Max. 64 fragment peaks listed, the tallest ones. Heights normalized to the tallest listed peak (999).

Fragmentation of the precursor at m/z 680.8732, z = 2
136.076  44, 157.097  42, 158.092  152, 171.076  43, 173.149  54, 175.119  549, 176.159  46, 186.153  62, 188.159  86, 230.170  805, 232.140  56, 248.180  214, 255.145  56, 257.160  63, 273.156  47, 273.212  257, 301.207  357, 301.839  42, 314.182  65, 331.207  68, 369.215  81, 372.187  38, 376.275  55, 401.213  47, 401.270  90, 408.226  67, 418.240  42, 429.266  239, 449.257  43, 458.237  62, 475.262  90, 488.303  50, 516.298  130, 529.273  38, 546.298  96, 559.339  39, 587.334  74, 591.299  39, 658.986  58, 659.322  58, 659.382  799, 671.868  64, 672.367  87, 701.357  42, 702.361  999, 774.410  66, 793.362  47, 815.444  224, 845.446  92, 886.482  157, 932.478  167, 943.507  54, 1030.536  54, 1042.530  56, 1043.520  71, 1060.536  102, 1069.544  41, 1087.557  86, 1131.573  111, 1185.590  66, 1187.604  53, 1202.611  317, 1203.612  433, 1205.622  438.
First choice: (+229.16)-AQSAN(+0.98)IAGSGVR (confidence 0.99)
Modified residues: a TMT 6/10/11-plex tag on the N-terminus and deamidation on N5
Formula: C53[13C]4H98N17[15N]O20
Calculated mass: 1359.7309 Da
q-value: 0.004
From protein: Hemocyanin type 2 (A0A7R6MNQ8)
Residues: 2474-2485
Order not fixed by the main ion series: none
Fragment matches: 157.097 GV internal | 158.092 y1-NH3 | 175.119 y1 | 230.170 cleaved tag | 257.160 y2-NH3 | 273.212 a1 | 301.207 b1 | 314.182 y3-NH3 | 331.207 y3 | 401.213 y4-NH3 | 401.270 a2 | 418.240 y4 | 429.266 b2 | 458.237 y5-NH3 | 475.262 y5 | 488.303 a3 | 516.298 b3 | 529.273 y6-NH3 | 546.298 y6 | 559.339 a4 | 587.334 b4 | 659.382 y7 | 671.868 parent-H2O^2 | 672.367 parent-H2O^2+i | 702.361 b5 | 774.410 y8 | 815.444 b6 | 845.446 y9 | 886.482 b7 | 932.478 y10 | 943.507 b8 | 1030.536 b9 | 1042.530 y11-H2O | 1043.520 y11-NH3 | 1060.536 y11 | 1069.544 b10-H2O | 1087.557 b10

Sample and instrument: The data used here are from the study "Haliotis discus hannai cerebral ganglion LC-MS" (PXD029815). Species: Haliotis discus hannai. The sample: run type: fraction series; material: cerebral ganglion; time of day: 00:00 (group D) and 12:00 (group L) mixed in TMT set. Proteins were cut into peptides with trypsin. For these measurements the instrument was LTQ FT and fragmentation was done by HCD.